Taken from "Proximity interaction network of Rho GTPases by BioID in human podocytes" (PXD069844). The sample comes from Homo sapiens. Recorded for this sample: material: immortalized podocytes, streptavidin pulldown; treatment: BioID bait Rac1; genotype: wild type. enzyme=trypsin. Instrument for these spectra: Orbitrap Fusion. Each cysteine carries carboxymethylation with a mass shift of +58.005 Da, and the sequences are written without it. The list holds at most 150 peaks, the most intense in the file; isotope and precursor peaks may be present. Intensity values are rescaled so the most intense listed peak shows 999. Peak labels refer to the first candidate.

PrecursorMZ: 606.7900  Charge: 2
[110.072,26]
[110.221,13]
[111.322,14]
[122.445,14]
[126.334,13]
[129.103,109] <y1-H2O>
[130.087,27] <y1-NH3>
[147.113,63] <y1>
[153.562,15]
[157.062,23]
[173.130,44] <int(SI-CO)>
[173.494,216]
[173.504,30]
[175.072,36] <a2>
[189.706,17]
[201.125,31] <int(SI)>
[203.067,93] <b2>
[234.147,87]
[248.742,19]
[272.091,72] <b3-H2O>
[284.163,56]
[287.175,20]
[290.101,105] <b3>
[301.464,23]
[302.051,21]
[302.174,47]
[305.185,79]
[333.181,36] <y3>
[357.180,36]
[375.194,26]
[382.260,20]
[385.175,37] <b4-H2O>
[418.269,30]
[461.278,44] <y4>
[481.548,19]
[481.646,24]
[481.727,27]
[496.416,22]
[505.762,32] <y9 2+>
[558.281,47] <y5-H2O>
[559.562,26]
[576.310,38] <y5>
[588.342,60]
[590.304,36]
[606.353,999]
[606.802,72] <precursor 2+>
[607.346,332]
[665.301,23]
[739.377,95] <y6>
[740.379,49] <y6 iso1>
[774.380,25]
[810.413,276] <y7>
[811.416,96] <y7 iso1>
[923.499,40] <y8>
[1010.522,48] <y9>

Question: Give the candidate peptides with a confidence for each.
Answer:
1. SDSIAYDKGEK 99%

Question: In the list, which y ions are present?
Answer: y1, y3, y4, y5, y6, y7, y8 and y9.

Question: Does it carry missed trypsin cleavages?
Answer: The count is 1, after K8.

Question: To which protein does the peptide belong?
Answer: Alpha-adducin (ADD1, P35611), residues 133 to 143.